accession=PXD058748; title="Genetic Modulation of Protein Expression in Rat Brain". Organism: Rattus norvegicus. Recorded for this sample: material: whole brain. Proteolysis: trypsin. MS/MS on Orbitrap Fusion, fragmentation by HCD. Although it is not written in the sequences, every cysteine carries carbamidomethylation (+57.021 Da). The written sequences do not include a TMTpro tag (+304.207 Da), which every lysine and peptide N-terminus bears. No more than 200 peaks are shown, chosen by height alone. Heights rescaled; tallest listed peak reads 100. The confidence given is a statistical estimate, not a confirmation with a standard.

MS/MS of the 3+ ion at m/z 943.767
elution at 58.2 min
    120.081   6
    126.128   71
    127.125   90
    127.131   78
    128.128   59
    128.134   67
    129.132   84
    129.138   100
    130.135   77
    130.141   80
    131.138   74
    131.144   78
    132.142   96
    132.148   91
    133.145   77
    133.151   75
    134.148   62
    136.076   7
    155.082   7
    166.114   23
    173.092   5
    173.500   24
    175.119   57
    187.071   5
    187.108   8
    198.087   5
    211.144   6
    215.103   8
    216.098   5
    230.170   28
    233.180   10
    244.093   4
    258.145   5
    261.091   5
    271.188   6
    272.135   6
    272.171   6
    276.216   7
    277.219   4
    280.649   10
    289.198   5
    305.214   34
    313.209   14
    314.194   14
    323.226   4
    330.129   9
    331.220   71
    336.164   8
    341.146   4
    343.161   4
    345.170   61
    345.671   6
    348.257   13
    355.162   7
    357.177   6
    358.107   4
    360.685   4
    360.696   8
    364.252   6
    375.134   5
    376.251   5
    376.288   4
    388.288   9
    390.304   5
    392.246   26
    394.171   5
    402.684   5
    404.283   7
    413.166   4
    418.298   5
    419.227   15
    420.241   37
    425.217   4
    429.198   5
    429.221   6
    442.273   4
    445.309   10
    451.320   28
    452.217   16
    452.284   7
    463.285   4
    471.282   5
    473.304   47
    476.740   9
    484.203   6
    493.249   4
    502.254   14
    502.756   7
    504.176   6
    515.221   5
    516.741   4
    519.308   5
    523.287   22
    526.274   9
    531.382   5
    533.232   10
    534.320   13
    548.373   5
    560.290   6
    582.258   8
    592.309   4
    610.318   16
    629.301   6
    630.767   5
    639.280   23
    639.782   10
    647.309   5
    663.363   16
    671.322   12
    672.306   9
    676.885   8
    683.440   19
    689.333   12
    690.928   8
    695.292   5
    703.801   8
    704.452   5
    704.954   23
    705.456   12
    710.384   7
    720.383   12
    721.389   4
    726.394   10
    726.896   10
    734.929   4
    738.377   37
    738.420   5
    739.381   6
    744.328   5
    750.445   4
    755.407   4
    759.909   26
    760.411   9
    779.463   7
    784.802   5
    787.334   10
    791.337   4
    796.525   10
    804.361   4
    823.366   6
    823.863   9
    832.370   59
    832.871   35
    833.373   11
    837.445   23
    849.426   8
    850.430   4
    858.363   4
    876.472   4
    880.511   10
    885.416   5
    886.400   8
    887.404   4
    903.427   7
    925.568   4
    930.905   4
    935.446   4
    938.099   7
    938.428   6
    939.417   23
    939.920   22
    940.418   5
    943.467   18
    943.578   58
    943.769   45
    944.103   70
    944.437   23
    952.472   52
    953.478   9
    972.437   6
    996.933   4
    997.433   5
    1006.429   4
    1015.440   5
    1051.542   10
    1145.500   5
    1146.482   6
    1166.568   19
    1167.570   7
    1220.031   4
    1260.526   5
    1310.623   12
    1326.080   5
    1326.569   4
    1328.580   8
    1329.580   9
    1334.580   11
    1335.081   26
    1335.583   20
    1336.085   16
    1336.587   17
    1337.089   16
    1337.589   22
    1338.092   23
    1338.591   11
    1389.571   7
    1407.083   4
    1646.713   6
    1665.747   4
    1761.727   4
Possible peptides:
1. SMSQVDVDSGIENMEVDENDRR - almost certain
Modifications: only the fixed ones | Monoisotopic mass: 2828.2877 Da | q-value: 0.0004 | Measured neutral mass: 2828.279 Da | Stretches of unproven order: S9-G10, N19-D20
Identified fragments:
ion	m/z
reporter	129.138
reporter	132.142
reporter	132.148
reporter	127.125
reporter	129.132
reporter	130.141
reporter	127.131
reporter	131.144
reporter	133.145
reporter	130.135
reporter	133.151
reporter	131.138
y2	331.220
reporter	126.128
p+++ 13C	944.103
reporter	128.134
reporter	134.148
y5++	345.170
y14++	832.370
reporter	128.128
y1	175.119
b6	952.472
p+++	943.769
b4	738.377
y14++ 13C	832.871
intact tag	305.214
b1	392.246
y16++	939.417
p+++ 13C2	944.437
y10++	639.280
b5	837.445
y2++	166.114
b2	523.287
y16++ 13C	939.920
b8	1166.568
y7++	452.217
b3	610.318
y2-H2O	313.209
y2-NH3	314.194
b10	1310.623
y5	689.333
y5-H2O	671.322
y14++ 13C2	833.373
y10++ 13C	639.782
y4++	280.649
y6-NH3	787.334
b7	1051.542
y5-NH3	672.306
y14-NH3++	823.863
b6 13C	953.478
internal-DVD	330.129
internal-VD	215.103
y9++	582.258
internal-VD-CO	187.108
y7-NH3	886.400
y11++	703.801
y5-H2O++	336.164
p-NH3+++	938.099
a4	710.384
y11-NH3	1389.571
y7	903.427
b8 13C	1167.570
y9-NH3	1146.482
b4 13C	739.381
y14-NH3	1646.713
a1	364.252
p-NH3+++ 13C	938.428
y14-H2O++	823.366
y4-NH3++	272.135
y5++ 13C	345.671
internal-IEN	357.177
internal-ENME	504.176
y3-NH3	429.221
y4	560.290
y10-NH3++	630.767
internal-SGI	258.145
y7-H2O	885.416
y6++	402.684
y10-NH3	1260.526
y8-NH3	1015.440
internal-SQ	216.098
internal-ME	261.091
internal-ENDR	515.221
y9-H2O	1145.500
internal-SQ-H2O	198.087
y16++ 13C2	940.418
internal-VDVD	429.198
y17++ 13C	997.433
y11-NH3++	695.292
y6-NH3++	394.171
internal-ENM	375.134
y15-NH3	1761.727
y7-NH3 13C	887.404
b3-H2O	592.309
y17++	996.933
y16-NH3++	930.905
internal-EN	244.093
y6	804.361
y8++	516.741
b6-NH3	935.446
internal-QVD	343.161